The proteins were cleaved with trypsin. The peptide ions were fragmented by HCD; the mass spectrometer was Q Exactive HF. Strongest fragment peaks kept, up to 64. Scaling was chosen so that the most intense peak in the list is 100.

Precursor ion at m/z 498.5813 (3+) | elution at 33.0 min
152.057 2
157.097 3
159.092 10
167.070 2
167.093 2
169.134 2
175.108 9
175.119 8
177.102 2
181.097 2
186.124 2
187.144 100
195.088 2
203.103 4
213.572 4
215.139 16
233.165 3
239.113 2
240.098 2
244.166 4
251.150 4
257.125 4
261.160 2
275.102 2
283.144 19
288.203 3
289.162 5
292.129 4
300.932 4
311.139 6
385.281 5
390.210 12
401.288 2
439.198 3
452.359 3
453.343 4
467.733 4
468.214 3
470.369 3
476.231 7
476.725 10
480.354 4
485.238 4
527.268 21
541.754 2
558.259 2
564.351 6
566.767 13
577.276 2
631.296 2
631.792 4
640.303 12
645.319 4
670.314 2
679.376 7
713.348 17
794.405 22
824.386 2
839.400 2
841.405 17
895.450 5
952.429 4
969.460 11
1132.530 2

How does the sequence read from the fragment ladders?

The neutral mass is 1492.722 Da for the 3+ precursor at m/z 498.5813.

Starting from water plus a proton (19.018), the y series reads from the C-terminus:
y1 175.119: +156.101 = R
y2 289.162: +114.043 = N
y3 390.210: +101.048 = T
y4 527.268: +137.058 = H
y5 713.348: +186.080 = W
y6 841.405: +128.057 = Q
y7 969.460: +128.055 = Q
y8 1132.530: +163.070 = Y
The gap from the last y ion to the whole peptide (MH+) is 361.20, which corresponds to unidentified residues

Sequence with mass gaps: <gap 361.20>YQQWHTNR.

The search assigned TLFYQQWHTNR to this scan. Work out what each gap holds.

361.20 Da is TLF, whose residues add up to 361.200.
Peptide mass: 1492.721 Da (calculated).

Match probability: 99%
Labelled peaks:
y_1 175.12
y_2 289.16
y_3 390.21
y_4 527.27
y_5 713.35
y_6 841.41
y_7 969.46
y_7++ 485.24
y_8 1132.53
y_8++ 566.77
y_9++ 640.30
b_2 215.14
y_6-NH3 824.39
y_7-H2O++ 476.23
y_7-NH3++ 476.73
y_8-NH3++ 558.26
y_9-H2O++ 631.30
y_9-NH3++ 631.79
a_2 187.14
internal LF-CO 233.17
internal HT 239.11
internal QQ 257.13
internal LF 261.16
internal FY-CO 283.14
internal YQ 292.13
internal FY 311.14
internal FYQ 439.20
Imm-W 159.09